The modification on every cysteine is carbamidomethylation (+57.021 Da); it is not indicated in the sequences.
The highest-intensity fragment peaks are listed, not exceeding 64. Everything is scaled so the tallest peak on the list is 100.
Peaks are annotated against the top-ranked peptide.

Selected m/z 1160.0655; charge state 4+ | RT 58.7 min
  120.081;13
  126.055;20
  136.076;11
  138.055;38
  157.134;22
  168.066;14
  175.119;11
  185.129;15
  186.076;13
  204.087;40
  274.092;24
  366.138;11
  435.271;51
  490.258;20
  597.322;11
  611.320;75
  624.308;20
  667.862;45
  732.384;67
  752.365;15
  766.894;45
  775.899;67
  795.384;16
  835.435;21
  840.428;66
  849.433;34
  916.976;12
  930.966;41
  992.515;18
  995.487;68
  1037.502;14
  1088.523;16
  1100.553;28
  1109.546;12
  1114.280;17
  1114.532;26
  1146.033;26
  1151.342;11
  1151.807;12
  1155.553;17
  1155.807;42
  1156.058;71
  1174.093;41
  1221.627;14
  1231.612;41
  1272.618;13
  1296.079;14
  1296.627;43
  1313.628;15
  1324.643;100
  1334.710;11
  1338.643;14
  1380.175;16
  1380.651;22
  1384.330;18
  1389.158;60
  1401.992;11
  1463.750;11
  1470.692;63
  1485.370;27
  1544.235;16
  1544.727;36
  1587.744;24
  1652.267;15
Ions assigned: 120.081 is immonium F, 136.076 is immonium Y, 157.134 is a2, 175.119 is y1, 185.129 is b2, 435.271 is y3, 490.258 is b9++, 611.320 is b11++, 624.308 is b6, 667.862 is b12++, 732.384 is b13++, 752.365 is b7, 766.894 is b14-H2O++, 775.899 is b14++, 795.384 is y6, 840.428 is b15-H2O++, 849.433 is b15++, 930.966 is b16++, 992.515 is y16++, 995.487 is b17++, 1037.502 is y8, 1088.523 is b19++, 1100.553 is y18++, 1146.033 is b20++, 1155.553 is prec-H2O++++, 1155.807 is prec-NH3++++, 1156.058 is prec-NH3++++ M+1, 1174.093 is y19++, 1221.627 is b11, 1231.612 is y20++, 1313.628 is y10, 1324.643 is y22++, 1334.710 is b12, 1338.643 is y33+++, 1380.651 is y23-NH3++, 1384.330 is y34+++, 1389.158 is y23++, 1463.750 is b13, 1470.692 is y24++, 1544.235 is y25++, 1544.727 is y25++ M+1, 1587.744 is y26++, 1652.267 is y27++
Best hit: ALSSQHQARIEIESFYEGEDFSETLTRAKFEELNMDLFR
Est. probability: 0.99
Elemental formula: C204H310N54O68S
Source protein: Endoplasmic reticulum chaperone BiP (HSPA5, P11021)
Residues: 298-336
Observed mass: 4636.233 Da

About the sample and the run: Source species: Homo sapiens. Proteolytic enzyme: trypsin. Note that fragmentation was by HCD.